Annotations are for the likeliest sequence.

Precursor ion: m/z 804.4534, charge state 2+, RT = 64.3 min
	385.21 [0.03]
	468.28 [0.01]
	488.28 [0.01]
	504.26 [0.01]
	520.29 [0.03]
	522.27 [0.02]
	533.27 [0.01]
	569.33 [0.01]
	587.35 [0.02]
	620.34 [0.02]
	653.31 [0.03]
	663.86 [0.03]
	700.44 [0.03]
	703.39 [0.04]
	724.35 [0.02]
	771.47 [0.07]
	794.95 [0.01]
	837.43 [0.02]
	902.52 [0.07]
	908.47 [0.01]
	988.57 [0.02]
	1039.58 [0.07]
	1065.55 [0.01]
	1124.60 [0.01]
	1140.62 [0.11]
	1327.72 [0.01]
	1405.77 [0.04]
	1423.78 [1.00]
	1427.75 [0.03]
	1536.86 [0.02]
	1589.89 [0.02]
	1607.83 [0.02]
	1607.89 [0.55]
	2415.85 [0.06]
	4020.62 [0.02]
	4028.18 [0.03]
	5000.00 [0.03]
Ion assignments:
int PSVT	385.21
b5	468.28
y4	488.28
y9^2	520.29
int PSVTH	522.27
b6	569.33
y5	587.35
y11^2	620.34
int PSVTHM	653.31
y12^2	663.86
y6	700.44
y13-H2O^2	703.39
y7	771.47
b8	837.43
y8	902.52
b9	908.47
y9	1039.58
y10	1140.62
y13-H2O	1405.77
y13	1423.78
y14	1536.86
prec	1607.89
Sequence: AIPSVTHMALVELAR (prob. 99%)
Mods: none
Chemical formula: C71H122N20O20S
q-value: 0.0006
Precursor neutral mass: 1606.892 Da

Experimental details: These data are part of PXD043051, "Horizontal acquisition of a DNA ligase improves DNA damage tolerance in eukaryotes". The sample analysed here came from Adineta vaga. Experimental condition: material: whole animal soluble protein extract. Proteolytic enzyme: trypsin. Instrument | timsTOF Pro.